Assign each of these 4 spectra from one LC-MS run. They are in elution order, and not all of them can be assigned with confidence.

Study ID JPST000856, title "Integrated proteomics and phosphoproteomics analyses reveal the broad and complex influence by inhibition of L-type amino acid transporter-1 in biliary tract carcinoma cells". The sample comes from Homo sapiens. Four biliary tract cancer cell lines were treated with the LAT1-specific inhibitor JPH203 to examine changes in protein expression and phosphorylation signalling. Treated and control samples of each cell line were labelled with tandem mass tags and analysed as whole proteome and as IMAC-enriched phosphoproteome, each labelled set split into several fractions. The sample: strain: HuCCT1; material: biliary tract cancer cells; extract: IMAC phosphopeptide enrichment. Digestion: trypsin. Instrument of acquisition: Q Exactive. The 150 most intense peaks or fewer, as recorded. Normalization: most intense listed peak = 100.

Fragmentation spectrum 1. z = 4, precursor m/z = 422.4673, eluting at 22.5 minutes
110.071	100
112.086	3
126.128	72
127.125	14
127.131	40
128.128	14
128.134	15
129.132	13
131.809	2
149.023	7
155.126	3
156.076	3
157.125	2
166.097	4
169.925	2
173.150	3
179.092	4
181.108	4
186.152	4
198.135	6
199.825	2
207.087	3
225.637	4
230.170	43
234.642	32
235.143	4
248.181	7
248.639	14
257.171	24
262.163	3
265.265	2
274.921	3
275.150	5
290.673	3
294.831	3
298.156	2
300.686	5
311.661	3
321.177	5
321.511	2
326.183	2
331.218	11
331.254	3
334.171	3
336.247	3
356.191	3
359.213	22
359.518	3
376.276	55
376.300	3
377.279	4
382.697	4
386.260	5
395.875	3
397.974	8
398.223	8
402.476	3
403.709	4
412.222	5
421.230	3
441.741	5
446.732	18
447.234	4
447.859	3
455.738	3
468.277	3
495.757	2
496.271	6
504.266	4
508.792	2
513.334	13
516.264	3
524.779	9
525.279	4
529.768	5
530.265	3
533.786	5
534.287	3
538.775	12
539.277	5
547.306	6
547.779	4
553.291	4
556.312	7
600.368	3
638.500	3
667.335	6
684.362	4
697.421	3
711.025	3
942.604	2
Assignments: 110.071 = imm(H), 112.086 = imm(R-NH3), 126.128 = tag reporter, 127.125 = tag reporter, 127.131 = tag reporter, 128.128 = tag reporter, 128.134 = tag reporter, 129.132 = tag reporter, 230.170 = cleaved tag, 248.639 = b2 2+, 257.171 = y2 2+, 275.150 = b5 3+, 300.686 = y3 2+, 331.218 = a1, 334.171 = b4 2+, 359.213 = b1, 376.276 = y1, 377.279 = y1 13C, 397.974 = precursor-H3PO4 4+, 398.223 = precursor-H3PO4 4+ 13C, 403.709 = b5-NH3 2+, 412.222 = b5 2+, 446.732 = b6-H3PO4 2+, 447.234 = b6-H3PO4 2+ 13C, 468.277 = a2, 496.271 = b2, 513.334 = y2, 538.775 = b8-H3PO4 2+, 539.277 = b8-H3PO4 2+ 13C, 547.306 = y8-H3PO4 2+, 553.291 = b3, 600.368 = y3, 667.335 = b4, 697.421 = y4
Best candidate: (tmt)-EHGNRS(ph)PSHK(tmt) (prob. 99%)
Molecular formula: C62[13C]8H114N21[15N]2O23P
Monoisotopic mass: 1685.8405 Da
Neutral mass: 1685.840 Da
Residues the ladder does not order: none

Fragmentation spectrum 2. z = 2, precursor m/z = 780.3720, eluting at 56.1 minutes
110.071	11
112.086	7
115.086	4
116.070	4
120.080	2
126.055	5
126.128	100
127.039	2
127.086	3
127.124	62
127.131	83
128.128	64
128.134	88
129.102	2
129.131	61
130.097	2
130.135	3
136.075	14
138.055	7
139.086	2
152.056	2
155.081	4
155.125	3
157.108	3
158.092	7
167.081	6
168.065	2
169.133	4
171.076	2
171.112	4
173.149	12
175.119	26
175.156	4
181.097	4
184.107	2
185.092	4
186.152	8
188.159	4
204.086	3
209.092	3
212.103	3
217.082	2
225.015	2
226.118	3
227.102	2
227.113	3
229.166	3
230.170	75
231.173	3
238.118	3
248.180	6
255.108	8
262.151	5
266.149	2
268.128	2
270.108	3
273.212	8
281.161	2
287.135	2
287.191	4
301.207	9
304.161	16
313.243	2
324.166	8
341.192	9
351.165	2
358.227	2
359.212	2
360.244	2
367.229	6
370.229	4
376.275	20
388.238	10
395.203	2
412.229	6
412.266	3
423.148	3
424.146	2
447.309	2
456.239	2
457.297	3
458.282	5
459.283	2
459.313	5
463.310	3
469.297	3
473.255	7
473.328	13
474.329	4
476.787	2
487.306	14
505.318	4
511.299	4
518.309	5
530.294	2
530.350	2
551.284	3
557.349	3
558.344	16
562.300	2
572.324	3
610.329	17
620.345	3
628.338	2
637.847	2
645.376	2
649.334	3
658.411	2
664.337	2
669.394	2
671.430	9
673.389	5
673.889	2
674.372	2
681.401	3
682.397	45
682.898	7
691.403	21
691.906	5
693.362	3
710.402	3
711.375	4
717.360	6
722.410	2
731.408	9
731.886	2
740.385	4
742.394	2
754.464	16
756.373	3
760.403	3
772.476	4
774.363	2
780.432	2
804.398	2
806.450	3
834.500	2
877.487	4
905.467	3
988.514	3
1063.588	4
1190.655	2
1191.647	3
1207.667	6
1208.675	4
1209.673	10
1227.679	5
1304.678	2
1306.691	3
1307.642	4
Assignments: 112.086 = imm(R-NH3), 126.128 = tag reporter, 127.124 = tag reporter, 127.131 = tag reporter, 128.128 = tag reporter, 128.134 = tag reporter, 129.131 = tag reporter, 130.135 = tag reporter, 157.108 = y1-H2O, 158.092 = y1-NH3, 175.119 = y1, 230.170 = cleaved tag, 231.173 = cleaved tag 13C, 273.212 = a1, 301.207 = b1, 341.192 = y3-H3PO4, 360.244 = a2, 370.229 = b2-H2O, 388.238 = b2, 412.229 = y4-H3PO4, 459.313 = a3, 469.297 = b3-H2O, 487.306 = b3, 530.350 = a4, 558.344 = b4, 610.329 = y6-H3PO4, 671.430 = b5, 754.464 = b6-H3PO4
Best candidate: (tmt)-ASVALT(ph)PTAPS(ph)R (prob. 90%)
Molecular formula: C58[13C]4H109N16[15N]O25P2
Monoisotopic mass: 1558.7360 Da
Neutral mass: 1558.729 Da
Residues the ladder does not order: T6-S11

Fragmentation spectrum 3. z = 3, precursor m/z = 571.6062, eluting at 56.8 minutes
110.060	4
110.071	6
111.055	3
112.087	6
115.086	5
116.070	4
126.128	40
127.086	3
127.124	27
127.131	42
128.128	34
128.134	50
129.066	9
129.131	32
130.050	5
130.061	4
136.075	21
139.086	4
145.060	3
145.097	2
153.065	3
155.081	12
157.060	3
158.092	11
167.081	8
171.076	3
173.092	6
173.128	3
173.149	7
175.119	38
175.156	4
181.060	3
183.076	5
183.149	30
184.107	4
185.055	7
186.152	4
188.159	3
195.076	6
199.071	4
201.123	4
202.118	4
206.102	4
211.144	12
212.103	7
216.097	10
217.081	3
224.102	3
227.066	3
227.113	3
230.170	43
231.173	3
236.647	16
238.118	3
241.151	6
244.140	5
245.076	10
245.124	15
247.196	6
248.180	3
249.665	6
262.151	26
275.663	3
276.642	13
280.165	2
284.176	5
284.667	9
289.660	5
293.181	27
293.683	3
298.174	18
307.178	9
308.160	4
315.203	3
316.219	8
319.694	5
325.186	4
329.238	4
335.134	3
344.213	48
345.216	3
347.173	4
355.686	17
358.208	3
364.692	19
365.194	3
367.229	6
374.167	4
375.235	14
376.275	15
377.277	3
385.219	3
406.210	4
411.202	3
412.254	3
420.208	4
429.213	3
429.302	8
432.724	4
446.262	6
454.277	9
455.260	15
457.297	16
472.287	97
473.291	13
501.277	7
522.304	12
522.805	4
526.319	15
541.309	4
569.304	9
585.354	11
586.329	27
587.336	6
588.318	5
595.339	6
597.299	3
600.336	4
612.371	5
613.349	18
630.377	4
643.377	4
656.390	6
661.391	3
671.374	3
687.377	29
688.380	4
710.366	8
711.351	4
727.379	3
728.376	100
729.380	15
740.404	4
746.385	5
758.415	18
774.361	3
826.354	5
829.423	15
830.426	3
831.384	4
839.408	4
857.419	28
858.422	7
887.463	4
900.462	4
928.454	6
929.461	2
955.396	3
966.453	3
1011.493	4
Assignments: 112.087 = imm(R-NH3), 126.128 = tag reporter, 127.124 = tag reporter, 127.131 = tag reporter, 128.128 = tag reporter, 128.134 = tag reporter, 129.131 = tag reporter, 145.097 = int. AT-CO, 155.081 = int. AT-H2O, 158.092 = y1-NH3, 173.092 = int. AT, 173.128 = int. IS-CO, 175.119 = y1, 183.149 = int. PI-CO, 184.107 = int. NP-CO, 201.123 = int. IS, 211.144 = int. PI, 212.103 = int. NP, 216.097 = int. TN, 217.081 = int. DE-CO, 227.066 = int. DE-H2O, 230.170 = cleaved tag, 231.173 = cleaved tag 13C, 236.647 = y4 2+, 244.140 = y2-H2O, 245.076 = int. DE, 245.124 = y2-NH3, 262.151 = y2, 280.165 = int. PIS-H2O, 298.174 = int. PIS, 316.219 = a1, 325.186 = int. NPI, 344.213 = b1, 345.216 = b1 13C, 358.208 = y3-NH3, 375.235 = y3, 429.302 = a2, 454.277 = y4-H2O, 455.260 = y4-NH3, 457.297 = b2, 472.287 = y4, 473.291 = y4 13C, 526.319 = b3-H3PO4, 569.304 = y5-NH3, 586.329 = y5, 587.336 = y5 13C, 613.349 = b4-H3PO4, 687.377 = y6, 688.380 = y6 13C, 728.376 = b5-H3PO4, 729.380 = b5-H3PO4 13C, 740.404 = y7-H2O, 758.415 = y7, 826.354 = b5, 857.419 = b6-H3PO4, 858.422 = b6-H3PO4 13C, 887.463 = y8, 928.454 = b7-H3PO4, 929.461 = b7-H3PO4 13C, 955.396 = b6
Best candidate: (tmt)-NLS(ph)SDEATNPISR (prob. 80%); else (tmt)-NLSS(ph)DEATNPISR (prob. 20%)
Neutral mass: 1711.797 Da

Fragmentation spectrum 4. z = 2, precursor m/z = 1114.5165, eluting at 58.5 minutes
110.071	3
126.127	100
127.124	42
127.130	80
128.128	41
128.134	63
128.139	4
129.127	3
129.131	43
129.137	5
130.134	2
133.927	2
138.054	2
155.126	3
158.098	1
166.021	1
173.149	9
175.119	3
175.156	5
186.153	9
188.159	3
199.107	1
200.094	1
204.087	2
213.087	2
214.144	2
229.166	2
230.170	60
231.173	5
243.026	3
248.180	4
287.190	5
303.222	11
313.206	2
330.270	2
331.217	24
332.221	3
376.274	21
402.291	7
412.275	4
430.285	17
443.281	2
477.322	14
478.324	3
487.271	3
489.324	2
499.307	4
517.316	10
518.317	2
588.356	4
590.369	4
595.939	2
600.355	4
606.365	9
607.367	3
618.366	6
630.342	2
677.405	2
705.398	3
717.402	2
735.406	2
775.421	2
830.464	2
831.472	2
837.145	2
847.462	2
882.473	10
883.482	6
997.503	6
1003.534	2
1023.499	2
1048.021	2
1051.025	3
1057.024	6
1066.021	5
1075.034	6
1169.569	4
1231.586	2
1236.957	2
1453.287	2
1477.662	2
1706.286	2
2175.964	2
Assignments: 126.127 = tag reporter, 127.124 = tag reporter, 127.130 = tag reporter, 128.128 = tag reporter, 128.134 = tag reporter, 128.139 = tag reporter, 129.127 = tag reporter, 129.131 = tag reporter, 129.137 = tag reporter, 130.134 = tag reporter, 230.170 = cleaved tag, 231.173 = cleaved tag 13C, 303.222 = a1, 331.217 = b1, 332.221 = b1 13C, 376.274 = y1, 402.291 = a2, 412.275 = b2-H2O, 430.285 = b2, 477.322 = y2, 478.324 = y2 13C, 489.324 = a3, 499.307 = b3-H2O, 517.316 = b3, 518.317 = b3 13C, 588.356 = y3-H2O, 590.369 = a4, 600.355 = b4-H2O, 606.365 = y3, 607.367 = y3 13C, 618.366 = b4, 677.405 = a5, 705.398 = b5, 717.402 = y4-H2O, 735.406 = y4, 882.473 = y5, 883.482 = y5 13C, 997.503 = y6
Best candidate: (tmt)-TVSTSS(ph)TSGNDFEETK(tmt) (prob. 45%); else (tmt)-TVSTSST(ph)SGNDFEETK(tmt) (prob. 20%); else (tmt)-TVSTSSTS(ph)GNDFEETK(tmt) (prob. 20%)
Neutral mass: 2227.018 Da